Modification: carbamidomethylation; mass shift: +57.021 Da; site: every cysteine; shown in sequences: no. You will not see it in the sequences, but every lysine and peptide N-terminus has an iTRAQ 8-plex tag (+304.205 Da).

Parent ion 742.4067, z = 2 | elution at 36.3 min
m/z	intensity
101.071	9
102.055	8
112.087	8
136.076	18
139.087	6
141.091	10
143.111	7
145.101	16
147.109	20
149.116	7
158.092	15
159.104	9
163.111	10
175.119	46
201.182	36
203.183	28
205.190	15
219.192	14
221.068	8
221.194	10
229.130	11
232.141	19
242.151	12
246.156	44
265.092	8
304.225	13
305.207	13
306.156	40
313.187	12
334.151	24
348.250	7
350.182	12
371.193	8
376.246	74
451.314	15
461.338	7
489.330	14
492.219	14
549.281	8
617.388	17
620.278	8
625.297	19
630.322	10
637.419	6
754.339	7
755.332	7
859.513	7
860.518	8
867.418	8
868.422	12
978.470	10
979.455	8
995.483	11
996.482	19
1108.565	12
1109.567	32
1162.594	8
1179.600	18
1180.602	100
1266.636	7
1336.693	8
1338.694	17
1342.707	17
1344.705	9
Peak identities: y1 +R at 175.119; y2 +A at 246.156; y5 +YSE at 625.297; y6 +E at 754.339; y7 +L at 867.418; y8 +Q at 995.483; y9 +I at 1108.565; b1 +A at 376.246; b2 +I at 489.330; b3 +Q at 617.388; b5 +LE at 859.513; y1-NH3 at 158.092; y2-NH3 at 229.130; y8-NH3 at 978.470; a1 at 348.250; a2 at 461.338; int(QLE) at 371.193; Imm-Q at 101.071; Imm-E at 102.055; Imm-R-NH3 at 112.087; Imm-Y at 136.076; b5 13C at 860.518
Possible peptides:
  AIQLEYSEAR (0.99)
Chemical formula: C58[13C]7H106N17[15N]O21
Theoretical neutral mass: 1482.7985 Da
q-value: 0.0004
Source protein: 26S proteasome non-ATPase regulatory subunit 3 (PSMD3, A0A452DQ02)
Protein positions: 300-309
Protein's organism: Capra hircus

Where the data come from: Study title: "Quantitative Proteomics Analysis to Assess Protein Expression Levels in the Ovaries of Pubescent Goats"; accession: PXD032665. The sample is from Capra hircus. Recorded for this sample: strain: Anhui white goat; material: ovary; itraq mix: prepubertal and pubertal ovaries. The sample was digested using trypsin. Tandem mass spectra were obtained on Q Exactive HF.